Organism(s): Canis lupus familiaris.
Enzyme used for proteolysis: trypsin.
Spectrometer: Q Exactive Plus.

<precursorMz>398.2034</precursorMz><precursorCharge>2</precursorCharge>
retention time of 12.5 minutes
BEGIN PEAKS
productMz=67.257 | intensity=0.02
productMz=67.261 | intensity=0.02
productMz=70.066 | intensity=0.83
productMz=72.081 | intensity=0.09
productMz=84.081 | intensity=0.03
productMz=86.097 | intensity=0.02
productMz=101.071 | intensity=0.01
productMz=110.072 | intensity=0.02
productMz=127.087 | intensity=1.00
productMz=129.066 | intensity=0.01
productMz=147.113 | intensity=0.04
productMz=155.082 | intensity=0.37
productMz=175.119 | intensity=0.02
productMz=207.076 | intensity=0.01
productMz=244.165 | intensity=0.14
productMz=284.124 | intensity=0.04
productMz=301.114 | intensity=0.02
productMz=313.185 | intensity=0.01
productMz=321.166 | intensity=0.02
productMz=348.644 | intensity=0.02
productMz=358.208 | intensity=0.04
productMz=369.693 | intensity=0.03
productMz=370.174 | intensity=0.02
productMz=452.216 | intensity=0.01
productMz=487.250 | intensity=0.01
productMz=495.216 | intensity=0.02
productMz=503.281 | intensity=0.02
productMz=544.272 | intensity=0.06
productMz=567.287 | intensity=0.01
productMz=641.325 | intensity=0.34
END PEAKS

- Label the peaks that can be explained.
  147.113 y1 +K; 244.165 y2 +P; 358.208 y3 +N; 487.250 y4 +E; 544.272 y5 +G; 641.325 y6 +P; 321.166 y6²⁺; 369.693 y7²⁺ +P; 155.082 b2 +GP; 127.087 a2; 284.124 internal-PGE; 301.114 internal-GEN; 495.216 internal-PPGEN; 70.066 imm P; 84.081 imm K-NH3

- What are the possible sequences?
  1. GPPGENPK, 99%

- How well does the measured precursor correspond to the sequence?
  The expected m/z is 398.2034, making the error 0.0 ppm.